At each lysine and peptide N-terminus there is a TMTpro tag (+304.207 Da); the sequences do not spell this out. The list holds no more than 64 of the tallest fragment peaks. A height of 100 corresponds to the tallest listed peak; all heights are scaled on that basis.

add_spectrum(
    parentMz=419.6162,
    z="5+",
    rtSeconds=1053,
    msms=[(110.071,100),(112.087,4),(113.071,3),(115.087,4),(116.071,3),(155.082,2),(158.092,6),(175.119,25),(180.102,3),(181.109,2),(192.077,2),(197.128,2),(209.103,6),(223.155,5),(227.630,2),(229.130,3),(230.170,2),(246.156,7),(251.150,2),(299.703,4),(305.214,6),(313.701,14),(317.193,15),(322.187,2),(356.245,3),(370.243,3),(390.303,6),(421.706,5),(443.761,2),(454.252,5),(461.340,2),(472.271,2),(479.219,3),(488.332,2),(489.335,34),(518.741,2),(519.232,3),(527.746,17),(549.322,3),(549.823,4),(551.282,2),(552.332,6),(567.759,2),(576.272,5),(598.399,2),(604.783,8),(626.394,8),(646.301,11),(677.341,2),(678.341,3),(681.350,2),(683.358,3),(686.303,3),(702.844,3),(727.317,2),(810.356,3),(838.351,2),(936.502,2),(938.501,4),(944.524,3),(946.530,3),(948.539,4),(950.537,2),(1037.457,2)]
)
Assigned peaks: 110.071: imm. H, 112.087: imm. R-NH3, 155.082: GP internal, 158.092: y1-NH3, 175.119: y1, 181.109: AH-CO internal, 209.103: AH internal, 223.155: HI-CO internal, 227.630: y4^2, 229.130: y2-NH3, 246.156: y2, 251.150: HI internal, 305.214: tag ion, 313.701: b3^2, 317.193: y3, 322.187: AHI internal, 370.243: b4^2, 390.303: a1, 421.706: y7^2, 443.761: b5^2, 454.252: y4, 461.340: a2, 472.271: b6^2, 479.219: y8^2, 489.335: b2, 518.741: y9-H2O^2, 519.232: y9-NH3^2, 527.746: y9^2, 567.759: y10-NH3^2, 576.272: y10^2, 598.399: a3, 604.783: y11^2, 626.394: b3, 686.303: y6, 1037.457: y9-NH3
Top candidate: IAHIM[Oxidation]GPPDRCEHAAR (prob. 99%)
Elemental formula: C82[13C]7H145N27[15N]2O25S2; Precursor error: -6.5 ppm; Cleavages seen: 13 of 15; Protein's organism: Homo sapiens; Stretches of unproven order: I1-A2, C11-E12

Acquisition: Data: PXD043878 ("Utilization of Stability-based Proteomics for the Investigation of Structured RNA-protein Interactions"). Sampled organism(s): Homo sapiens. Sample details: strain: LNCaP; material: nuclear lysate. The peptides result from digestion with trypsin. The mass spectrometer used was Orbitrap Exploris 480, with HCD as the fragmentation method.